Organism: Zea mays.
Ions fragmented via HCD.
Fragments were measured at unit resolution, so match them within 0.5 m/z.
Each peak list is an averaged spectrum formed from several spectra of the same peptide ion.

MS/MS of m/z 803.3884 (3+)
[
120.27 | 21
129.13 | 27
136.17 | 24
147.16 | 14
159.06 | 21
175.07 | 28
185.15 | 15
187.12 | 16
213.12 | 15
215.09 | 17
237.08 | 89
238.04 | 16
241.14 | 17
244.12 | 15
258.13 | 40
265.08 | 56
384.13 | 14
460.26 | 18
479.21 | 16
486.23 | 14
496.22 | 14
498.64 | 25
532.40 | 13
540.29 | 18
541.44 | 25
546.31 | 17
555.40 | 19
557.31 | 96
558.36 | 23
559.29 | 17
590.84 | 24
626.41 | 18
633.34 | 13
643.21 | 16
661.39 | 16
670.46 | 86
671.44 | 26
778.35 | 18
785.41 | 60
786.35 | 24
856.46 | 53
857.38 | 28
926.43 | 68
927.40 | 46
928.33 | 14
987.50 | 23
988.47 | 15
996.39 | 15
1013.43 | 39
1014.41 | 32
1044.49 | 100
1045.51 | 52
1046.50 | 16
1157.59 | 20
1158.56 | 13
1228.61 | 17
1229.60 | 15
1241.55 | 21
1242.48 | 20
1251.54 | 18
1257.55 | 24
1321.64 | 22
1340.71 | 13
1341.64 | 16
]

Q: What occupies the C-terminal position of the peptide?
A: Arginine (R)

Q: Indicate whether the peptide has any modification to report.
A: Yes - oxidation on M6 and oxidation on M8.

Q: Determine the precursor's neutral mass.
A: 2407.143 Da. Working: subtract the proton mass 1.00728 from the m/z, then multiply by 3.

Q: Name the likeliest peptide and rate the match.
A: VDKETM(ox)EM(ox)LAALGMADLPGVER
Est. probability: 0.99

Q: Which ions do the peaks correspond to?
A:
  175.07 y1
  460.26 y4
  557.31 y5
  670.46 y6
  785.41 y7
  856.46 y8
  987.50 y9
  1044.49 y10
  1157.59 y11
  1228.61 y12
  215.09 b2
  237.08 b4^2
  996.39 b8
  498.64 b8^2
  555.40 b9^2
  590.84 b10^2
  1251.54 b11
  626.41 b11^2
  926.43 b17^2
  540.29 y5-17
  187.12 a2
  558.36 y5 M+1
  671.44 y6 M+1
  786.35 y7 M+1
  857.38 y8 M+1
  988.47 y9 M+1
  1045.51 y10 M+1
  1158.56 y11 M+1
  1229.60 y12 M+1

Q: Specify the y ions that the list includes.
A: y1, y4, y5, y6, y7, y8, y9, y10, y11 and y12.

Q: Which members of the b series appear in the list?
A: b2, b4, b8, b9, b10, b11 and b17.

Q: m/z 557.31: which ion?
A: The ion observed at m/z 557.31 is y5. It represents the last 5 residues (PGVER), charge 1+.